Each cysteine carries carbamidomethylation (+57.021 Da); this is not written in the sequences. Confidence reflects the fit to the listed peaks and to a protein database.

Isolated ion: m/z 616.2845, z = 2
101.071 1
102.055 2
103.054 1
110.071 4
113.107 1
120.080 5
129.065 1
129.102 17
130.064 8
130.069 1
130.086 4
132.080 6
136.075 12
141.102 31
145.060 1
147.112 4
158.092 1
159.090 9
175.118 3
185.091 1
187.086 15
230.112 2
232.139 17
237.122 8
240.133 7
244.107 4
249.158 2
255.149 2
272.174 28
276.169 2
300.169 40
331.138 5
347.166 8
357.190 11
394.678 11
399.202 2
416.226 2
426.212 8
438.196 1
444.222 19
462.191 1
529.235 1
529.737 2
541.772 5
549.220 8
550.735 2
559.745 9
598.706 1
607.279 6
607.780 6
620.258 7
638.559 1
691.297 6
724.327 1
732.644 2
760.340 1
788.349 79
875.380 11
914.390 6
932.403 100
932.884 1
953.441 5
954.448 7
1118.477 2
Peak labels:
145.06	internal GS
158.09	y1-NH3
159.09	immonium W
175.12	y1
185.09	internal SP
230.11	internal AAS
232.14	y2
240.13	internal PAA
244.11	internal WG
272.17	a2
300.17	b2
331.14	internal WGS
347.17	y3
357.19	b3
394.68	y8++
416.23	a4
426.21	b4-H2O
438.20	y9++
444.22	b4
462.19	y4
549.22	y5
550.74	y11-H2O++
559.75	y11++
607.28	precursor-H2O++
607.78	precursor-H2O++ 13C
620.26	y6
691.30	y7
788.35	y8
875.38	y9
914.39	y10-H2O
932.40	y10
1118.48	y11
Peptide candidates:
* LWGSPAASDDGR (0.99)
Modified residues: none
Formula: C52H78N16O19
Error: -6.9 ppm
Explained intensity: 73%
Backbone bonds with an ion: 11 of 11
Source protein: Inter-alpha-trypsin inhibitor heavy chain H4 (ITIH4, Q14624)
Residues: 883-894
Neutral mass: 1230.554 Da

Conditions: This sample is of Homo sapiens origin. Trypsin digestion, strong anion exchange enrichment with 0.4/0.8/1.6 M NaCl elution, chondroitinase ABC partial depolymerization; LC-MS/MS with HCD on Q Exactive (some on Orbitrap Fusion); variable collision energy and sodium adducts. Conditions of this sample: material: urine. Dissociation method: HCD.